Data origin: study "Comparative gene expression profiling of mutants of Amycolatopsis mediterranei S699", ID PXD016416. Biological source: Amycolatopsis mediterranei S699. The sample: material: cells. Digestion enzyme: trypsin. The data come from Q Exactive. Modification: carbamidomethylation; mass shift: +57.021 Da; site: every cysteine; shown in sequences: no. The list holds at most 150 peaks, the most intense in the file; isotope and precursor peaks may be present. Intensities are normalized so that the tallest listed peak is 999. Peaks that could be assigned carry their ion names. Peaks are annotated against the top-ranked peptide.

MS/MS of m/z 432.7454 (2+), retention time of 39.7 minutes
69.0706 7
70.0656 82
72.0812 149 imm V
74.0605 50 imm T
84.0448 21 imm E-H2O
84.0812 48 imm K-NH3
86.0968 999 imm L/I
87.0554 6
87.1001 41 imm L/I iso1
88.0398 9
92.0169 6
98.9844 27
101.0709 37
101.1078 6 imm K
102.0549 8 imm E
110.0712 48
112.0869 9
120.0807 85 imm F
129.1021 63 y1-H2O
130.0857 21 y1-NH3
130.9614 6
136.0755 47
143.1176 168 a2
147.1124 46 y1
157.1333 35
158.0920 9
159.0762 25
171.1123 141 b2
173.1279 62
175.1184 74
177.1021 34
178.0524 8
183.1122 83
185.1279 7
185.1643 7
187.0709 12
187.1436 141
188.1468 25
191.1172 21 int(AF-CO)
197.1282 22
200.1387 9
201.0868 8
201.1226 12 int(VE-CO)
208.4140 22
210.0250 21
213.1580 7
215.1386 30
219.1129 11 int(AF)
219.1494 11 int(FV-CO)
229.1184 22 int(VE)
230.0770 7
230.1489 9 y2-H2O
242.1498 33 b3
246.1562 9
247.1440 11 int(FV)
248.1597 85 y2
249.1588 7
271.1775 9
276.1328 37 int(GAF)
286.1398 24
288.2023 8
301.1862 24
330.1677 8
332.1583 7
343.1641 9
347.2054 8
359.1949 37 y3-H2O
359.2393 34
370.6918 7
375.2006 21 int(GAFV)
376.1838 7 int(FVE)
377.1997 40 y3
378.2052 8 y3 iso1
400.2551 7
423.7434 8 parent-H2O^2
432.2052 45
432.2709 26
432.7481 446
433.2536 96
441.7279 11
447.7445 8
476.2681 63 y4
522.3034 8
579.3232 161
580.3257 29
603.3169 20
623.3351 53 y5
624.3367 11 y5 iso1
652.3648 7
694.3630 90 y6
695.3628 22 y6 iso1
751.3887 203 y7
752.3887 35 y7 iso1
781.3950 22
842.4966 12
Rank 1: LGAFVETK
Confidence: 99%
Other candidates: none
Formula: C40H65N9O12
Backbone bonds with an ion: 7 of 7
Protein match: Bifunctional protein GlmU (glmU, A0A9R0P624)
Location: 353-360
Protein's organism: Amycolatopsis mediterranei
Observed mass: 863.476 Da